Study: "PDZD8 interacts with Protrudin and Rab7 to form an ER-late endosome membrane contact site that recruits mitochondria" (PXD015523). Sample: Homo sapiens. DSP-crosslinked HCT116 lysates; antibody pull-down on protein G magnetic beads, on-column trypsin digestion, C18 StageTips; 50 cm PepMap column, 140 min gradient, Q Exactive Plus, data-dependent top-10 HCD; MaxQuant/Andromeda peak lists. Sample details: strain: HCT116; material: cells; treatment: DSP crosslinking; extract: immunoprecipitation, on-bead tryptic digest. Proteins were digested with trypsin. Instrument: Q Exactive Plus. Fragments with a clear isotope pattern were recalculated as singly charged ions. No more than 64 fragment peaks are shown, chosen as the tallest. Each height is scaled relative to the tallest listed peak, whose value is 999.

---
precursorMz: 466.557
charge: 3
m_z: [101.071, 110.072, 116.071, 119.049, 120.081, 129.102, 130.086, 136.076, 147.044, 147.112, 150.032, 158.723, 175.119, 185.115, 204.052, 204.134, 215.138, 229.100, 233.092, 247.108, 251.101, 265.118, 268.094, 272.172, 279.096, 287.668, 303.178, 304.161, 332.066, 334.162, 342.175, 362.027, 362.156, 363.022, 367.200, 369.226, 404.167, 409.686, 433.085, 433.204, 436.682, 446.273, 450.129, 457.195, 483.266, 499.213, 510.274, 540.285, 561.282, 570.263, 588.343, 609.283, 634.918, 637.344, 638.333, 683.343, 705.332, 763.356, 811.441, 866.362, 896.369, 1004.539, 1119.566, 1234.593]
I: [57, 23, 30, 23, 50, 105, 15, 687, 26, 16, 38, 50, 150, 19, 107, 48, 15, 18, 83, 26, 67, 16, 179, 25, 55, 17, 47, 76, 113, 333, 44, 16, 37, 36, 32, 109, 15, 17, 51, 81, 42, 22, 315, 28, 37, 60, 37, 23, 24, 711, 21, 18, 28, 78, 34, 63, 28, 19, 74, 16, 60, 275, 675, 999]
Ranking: {"YDDGRGPPGNPPR": 0.99}
Calculated monoisotopic mass: 1396.6484 Da
Intensity explained: 48%
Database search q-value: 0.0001
Measured neutral mass: 1396.649 Da
Residues the ladder does not order: G4-P7
Identified fragments:
175.119	y1 +R
272.172	y2 +P
369.226	y3 +P
185.115	y3^2
483.266	y4 +N
540.285	y5 +G
637.344	y6 +P
1004.539	y10
1119.566	y11 +D
1234.593	y12 +D
279.096	b2 +YD
609.283	y12-NH3^2
251.101	a2
136.076	Imm-Y